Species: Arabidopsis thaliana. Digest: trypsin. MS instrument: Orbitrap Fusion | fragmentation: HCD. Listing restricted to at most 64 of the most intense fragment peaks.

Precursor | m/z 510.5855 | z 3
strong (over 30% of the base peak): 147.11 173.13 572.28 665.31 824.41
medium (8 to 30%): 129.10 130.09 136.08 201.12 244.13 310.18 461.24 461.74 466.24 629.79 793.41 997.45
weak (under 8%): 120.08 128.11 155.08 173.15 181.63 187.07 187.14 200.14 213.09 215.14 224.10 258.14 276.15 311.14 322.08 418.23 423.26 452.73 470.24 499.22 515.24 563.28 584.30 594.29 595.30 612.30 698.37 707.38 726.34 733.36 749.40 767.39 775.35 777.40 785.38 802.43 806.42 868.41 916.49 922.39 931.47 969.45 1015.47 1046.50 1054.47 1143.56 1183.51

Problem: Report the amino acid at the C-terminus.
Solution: That is lysine (K).

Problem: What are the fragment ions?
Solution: 147.11 (y1 +K) | 276.15 (y2 +E) | 418.23 (y4 +AA) | 802.43 (y7 +LRD) | 931.47 (y8 +E) | 466.24 (y8^2) | 1046.50 (y9 +D) | 1143.56 (y10 +P) | 572.28 (y10^2) | 629.79 (y11^2 +D) | 665.31 (y12^2 +A) | 201.12 (b2 +SL) | 129.10 (y1-H2O) | 130.09 (y1-NH3) | 258.14 (y2-H2O) | 515.24 (y5-H2O) | 563.28 (y10-H2O^2) | 173.13 (a2) | 187.07 (internal AD) | 213.09 (internal DP) | 726.34 (internal PDELRD)

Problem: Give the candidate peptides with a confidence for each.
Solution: SLADPDELRDAAEK
Certainty: high, 99%

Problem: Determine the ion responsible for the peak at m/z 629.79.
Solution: What appears at m/z 629.79 is y11^2, namely the last 11 residues (DPDELRDAAEK), charge 2+.

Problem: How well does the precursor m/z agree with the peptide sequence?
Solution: Theoretical m/z 510.5862; mass error -1.5 ppm.